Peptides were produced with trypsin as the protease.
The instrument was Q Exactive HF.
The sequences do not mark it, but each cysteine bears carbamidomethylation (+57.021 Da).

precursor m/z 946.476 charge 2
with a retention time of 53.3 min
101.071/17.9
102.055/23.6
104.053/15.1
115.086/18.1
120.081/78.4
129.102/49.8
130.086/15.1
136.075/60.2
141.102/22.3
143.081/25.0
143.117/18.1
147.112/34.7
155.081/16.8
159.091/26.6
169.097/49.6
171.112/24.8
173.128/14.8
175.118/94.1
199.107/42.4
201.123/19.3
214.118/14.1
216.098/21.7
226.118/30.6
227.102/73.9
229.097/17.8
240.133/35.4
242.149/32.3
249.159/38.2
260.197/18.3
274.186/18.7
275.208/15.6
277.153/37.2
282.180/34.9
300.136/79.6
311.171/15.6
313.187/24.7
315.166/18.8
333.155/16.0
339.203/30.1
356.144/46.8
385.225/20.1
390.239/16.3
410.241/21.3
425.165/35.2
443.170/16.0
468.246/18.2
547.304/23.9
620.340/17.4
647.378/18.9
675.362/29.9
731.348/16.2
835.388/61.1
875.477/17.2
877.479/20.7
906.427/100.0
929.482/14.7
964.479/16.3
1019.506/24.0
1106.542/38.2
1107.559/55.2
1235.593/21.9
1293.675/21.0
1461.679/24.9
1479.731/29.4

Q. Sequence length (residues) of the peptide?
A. A total of 18 residues.

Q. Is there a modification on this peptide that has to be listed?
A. Nope.

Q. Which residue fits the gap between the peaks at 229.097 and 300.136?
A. The separation is 71.039, consistent with alanine (A) at residue mass 71.037.

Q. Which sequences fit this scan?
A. MPALGESVTEGTVSSWLK
Posterior probability: 0.99

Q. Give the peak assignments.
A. 102.055 -> E immonium; 104.053 -> M immonium; 129.102 -> y1-H2O; 130.086 -> y1-NH3; 147.112 -> y1; 159.091 -> W immonium; 229.097 -> b2; 260.197 -> y2; 300.136 -> b3; 620.340 -> y5; 877.479 -> y8; 1107.559 -> y10; 1293.675 -> y12; 1479.731 -> y14

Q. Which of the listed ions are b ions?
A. b2 and b3.

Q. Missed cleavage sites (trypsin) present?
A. No, none.

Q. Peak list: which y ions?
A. y1, y2, y5, y8, y10, y12 and y14.